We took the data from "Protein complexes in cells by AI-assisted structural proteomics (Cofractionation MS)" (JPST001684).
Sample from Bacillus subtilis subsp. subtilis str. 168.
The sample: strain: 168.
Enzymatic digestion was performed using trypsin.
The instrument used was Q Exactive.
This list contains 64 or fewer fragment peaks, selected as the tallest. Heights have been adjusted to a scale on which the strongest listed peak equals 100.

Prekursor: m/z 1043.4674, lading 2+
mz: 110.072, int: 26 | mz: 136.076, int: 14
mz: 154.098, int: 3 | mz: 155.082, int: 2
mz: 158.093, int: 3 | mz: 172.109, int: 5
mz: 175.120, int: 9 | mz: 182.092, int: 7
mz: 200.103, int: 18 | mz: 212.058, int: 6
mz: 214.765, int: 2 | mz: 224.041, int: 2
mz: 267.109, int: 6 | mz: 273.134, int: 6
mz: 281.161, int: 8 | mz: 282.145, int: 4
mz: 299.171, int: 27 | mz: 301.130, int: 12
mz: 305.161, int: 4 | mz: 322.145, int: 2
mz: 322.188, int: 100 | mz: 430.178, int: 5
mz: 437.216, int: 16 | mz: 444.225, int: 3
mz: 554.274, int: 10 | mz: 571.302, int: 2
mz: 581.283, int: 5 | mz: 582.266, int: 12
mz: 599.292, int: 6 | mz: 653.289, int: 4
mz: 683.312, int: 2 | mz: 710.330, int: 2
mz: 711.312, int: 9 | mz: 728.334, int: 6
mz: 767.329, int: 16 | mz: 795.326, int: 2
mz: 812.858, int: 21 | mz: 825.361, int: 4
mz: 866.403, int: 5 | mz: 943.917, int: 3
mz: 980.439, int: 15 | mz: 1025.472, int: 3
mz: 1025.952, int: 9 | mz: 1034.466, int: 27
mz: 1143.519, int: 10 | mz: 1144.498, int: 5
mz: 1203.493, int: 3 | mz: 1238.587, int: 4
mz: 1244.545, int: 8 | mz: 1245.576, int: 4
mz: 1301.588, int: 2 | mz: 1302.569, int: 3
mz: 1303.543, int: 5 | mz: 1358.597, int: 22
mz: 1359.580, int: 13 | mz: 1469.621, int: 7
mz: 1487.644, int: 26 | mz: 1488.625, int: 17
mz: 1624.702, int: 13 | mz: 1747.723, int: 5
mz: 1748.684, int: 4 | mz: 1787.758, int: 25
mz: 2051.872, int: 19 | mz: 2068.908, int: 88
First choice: QAVYHENTYNVNTDDFR
Certainty: firm
Mods: none; Precursor mass error: +0.7 ppm; Bond coverage: 14 of 16; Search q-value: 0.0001; Protein match: FMN reductase (NADPH) (nfrA1, P39605); Organism: Bacillus subtilis; Measured neutral mass: 2084.920 Da; Residues the ladder does not order: Q1-A2, T13-D14
Fragment assignments:
y1 175.120
y2 322.188
y3 437.216
y5 653.289
y6 767.329
y7 866.403
y8 980.439
y9 1143.519
y10 1244.545
y11 1358.597
y12 1487.644
y13 1624.702
y13²⁺ 812.858
y14 1787.758
y15²⁺ 943.917
b2 200.103
b3 299.171
b5 599.292
b6 728.334
b14²⁺ 825.361
y1-NH3 158.093
y2-NH3 305.161
y12-H2O 1469.621
b2-H2O 182.092
b3-H2O 281.161
b3-NH3 282.145
b4-H2O 444.225
b5-H2O 581.283
b5-NH3 582.266
b6-H2O 710.330
b6-NH3 711.312
b10-NH3 1203.493
b11-H2O 1301.588
b11-NH3 1302.569
b15-NH3 1747.723
a2 172.109
a5 571.302
precursor-H2O²⁺ 1034.466
int(HE) 267.109
int(YH-CO) 273.134
int(YH) 301.130
imm H 110.072
imm Y 136.076